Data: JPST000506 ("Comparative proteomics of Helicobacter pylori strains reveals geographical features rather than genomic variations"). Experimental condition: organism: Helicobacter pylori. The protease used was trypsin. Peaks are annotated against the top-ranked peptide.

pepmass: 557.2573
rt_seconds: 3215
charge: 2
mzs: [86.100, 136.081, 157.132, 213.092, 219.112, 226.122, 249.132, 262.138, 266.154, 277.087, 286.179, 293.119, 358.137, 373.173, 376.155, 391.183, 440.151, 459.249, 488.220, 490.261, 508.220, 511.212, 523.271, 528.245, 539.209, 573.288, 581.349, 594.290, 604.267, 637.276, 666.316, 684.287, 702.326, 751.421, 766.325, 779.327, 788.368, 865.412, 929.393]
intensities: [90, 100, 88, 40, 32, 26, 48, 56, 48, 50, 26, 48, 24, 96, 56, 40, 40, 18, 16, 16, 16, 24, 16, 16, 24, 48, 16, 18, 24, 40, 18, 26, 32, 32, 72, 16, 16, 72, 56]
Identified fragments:
- 262.138: y2+ +DK
- 391.183: y3+ +E
- 637.276: y5+ +M(+15.99)V
- 766.325: y6+ +E
- 929.393: y7+ +Y
- 373.173: y3-H2O+
- 573.288: y5-CH4SO+
- 702.326: y6-CH4SO+
- 157.132: a2+
Suggested sequence: ALYEM(+15.99)VEDK, 99%
Mods: oxidation on M5 | Monoisotopic mass: 1112.5060 Da | Explained intensity: 34% | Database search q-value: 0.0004 | Protein: Chaperone protein ClpB (clpB, P71404) | Protein positions: 818-826 | Precursor neutral mass: 1112.500 Da | Order not shown by the fragments: A1-L2, M5-V6, D8-K9